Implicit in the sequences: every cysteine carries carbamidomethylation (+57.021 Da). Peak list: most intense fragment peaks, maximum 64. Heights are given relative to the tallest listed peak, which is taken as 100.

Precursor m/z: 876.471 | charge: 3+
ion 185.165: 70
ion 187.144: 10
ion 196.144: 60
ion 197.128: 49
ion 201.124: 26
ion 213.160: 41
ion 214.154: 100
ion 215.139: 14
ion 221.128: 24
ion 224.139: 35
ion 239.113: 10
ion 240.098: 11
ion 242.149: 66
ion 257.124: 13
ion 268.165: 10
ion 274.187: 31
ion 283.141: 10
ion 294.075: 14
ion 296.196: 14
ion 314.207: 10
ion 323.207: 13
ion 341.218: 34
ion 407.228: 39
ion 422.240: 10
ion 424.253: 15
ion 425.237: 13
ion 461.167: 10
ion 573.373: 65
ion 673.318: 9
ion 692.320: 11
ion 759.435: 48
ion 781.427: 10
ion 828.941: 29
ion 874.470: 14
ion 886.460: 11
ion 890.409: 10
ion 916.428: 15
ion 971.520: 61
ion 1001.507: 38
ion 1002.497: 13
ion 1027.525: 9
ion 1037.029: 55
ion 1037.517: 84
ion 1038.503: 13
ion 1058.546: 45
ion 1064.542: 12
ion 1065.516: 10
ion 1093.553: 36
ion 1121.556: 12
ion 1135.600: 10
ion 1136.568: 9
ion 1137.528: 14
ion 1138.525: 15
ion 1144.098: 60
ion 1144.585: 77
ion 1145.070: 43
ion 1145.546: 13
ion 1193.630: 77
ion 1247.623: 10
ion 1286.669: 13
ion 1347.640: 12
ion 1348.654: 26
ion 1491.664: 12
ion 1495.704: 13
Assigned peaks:
185.17 → int IV-CO
187.14 → int TI-CO
197.13 → int TI-H2O
201.12 → int VT
213.16 → int IV
214.15 → a2
215.14 → int TI
224.14 → b2-H2O
242.15 → b2
274.19 → y2
296.20 → int IVT-H2O
314.21 → int IVT
323.21 → b3-H2O
341.22 → b3
424.25 → b4-H2O
425.24 → b4-NH3
573.37 → y5
759.44 → y7
828.94 → b15++
874.47 → y8
886.46 → y16++
971.52 → b9
1001.51 → y18++
1037.03 → y19++
1058.55 → y10
1093.55 → y20++
1135.60 → y21-NH3++
1144.10 → y21++
1193.63 → y22++
1286.67 → y12
Leading candidate: QIVTIATEDRTIEVSPDADSVLVR [0.99]
Modified residues: none | Matched intensity: 63% | Bond coverage: 14 of 23 | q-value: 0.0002 | Protein match: VWFD domain-containing protein (DPMN_083580, A0A9D3YA56) | Stretches of unproven order: Q1-I2, T7-E8, R10-I12, E13-V14, A18-D19, S20-L22, V23-R24

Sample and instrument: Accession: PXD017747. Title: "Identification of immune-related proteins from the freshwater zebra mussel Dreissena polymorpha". Sample from Dreissena polymorpha. Cleaved with trypsin. Data acquired on Q Exactive HF.